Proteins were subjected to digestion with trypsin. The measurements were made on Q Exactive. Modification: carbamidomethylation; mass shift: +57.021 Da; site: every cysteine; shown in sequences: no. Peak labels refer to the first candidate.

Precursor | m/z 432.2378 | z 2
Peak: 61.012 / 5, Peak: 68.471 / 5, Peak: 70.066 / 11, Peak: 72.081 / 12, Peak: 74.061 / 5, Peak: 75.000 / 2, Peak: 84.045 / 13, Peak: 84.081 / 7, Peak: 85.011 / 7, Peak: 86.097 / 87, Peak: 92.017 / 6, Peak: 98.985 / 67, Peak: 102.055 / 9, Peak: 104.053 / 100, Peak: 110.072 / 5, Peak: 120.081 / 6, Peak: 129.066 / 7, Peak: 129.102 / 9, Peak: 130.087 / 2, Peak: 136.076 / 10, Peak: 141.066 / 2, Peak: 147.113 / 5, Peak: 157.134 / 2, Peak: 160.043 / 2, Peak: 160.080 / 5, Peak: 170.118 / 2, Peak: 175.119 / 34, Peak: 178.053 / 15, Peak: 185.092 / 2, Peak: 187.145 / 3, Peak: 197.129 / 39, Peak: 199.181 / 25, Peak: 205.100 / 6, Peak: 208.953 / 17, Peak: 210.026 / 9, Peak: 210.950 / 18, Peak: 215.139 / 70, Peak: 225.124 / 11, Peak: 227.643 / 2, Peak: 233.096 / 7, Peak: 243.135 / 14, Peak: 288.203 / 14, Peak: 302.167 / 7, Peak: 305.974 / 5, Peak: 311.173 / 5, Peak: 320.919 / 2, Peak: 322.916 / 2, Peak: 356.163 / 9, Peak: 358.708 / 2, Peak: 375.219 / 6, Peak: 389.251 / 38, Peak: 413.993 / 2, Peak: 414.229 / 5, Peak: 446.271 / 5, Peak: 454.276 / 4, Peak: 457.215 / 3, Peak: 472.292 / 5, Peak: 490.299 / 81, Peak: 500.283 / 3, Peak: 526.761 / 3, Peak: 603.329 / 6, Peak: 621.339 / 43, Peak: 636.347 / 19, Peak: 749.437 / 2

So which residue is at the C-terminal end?
R = arginine.

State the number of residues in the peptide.
7 amino acid residues.

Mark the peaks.
104.053 = M immonium | 86.097 = L/I immonium | 490.299 = y_4 | 215.139 = a_2 | 621.339 = y_5 | 389.251 = y_3 | 175.119 = y_1 | 288.203 = y_2 | 243.135 = b_2 | 84.045 = E-H2O immonium | 225.124 = b_2-H2O | 102.055 = a_1 | 356.163 = b_3-H2O | 302.167 = y_5-H2O^2 | 233.096 = int. MT | 603.329 = y_5-H2O | 205.100 = int. MT-CO | 311.173 = y_5^2 | 74.061 = T immonium | 472.292 = y_4-H2O | 457.215 = b_4-H2O | 358.708 = y_6-H2O^2

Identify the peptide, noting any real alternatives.
  ELMTTLR, very high

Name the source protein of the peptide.
Probable ClpA/B protease ATP binding subunit (PA0459, Q9I659), residues 686 to 692.

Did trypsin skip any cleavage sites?
There are none.